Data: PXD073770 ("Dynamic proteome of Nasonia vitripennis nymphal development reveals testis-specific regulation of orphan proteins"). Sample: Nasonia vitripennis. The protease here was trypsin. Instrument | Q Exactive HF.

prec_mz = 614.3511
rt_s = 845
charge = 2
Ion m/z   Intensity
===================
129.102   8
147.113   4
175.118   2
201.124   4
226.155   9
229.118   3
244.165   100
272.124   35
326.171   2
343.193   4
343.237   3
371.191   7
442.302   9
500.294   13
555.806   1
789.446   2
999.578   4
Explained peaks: 147.113 = y1 +K, 789.446 = y7, 999.578 = y9 +PL, 500.294 = y9^2, 229.118 = b2 +VE, 326.171 = b3 +P, 129.102 = y1-H2O, 555.806 = y10-H2O^2, 201.124 = a2
Candidates:
#1 VEPLKEADKAK (0.90)
Monoisotopic mass: 1226.6871 Da; Precursor mass error: +0.5 ppm; Share of listed intensity explained: 19%; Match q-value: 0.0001; Neutral mass: 1226.688 Da; Residues whose order the peaks leave open: V1-E2, K5-A10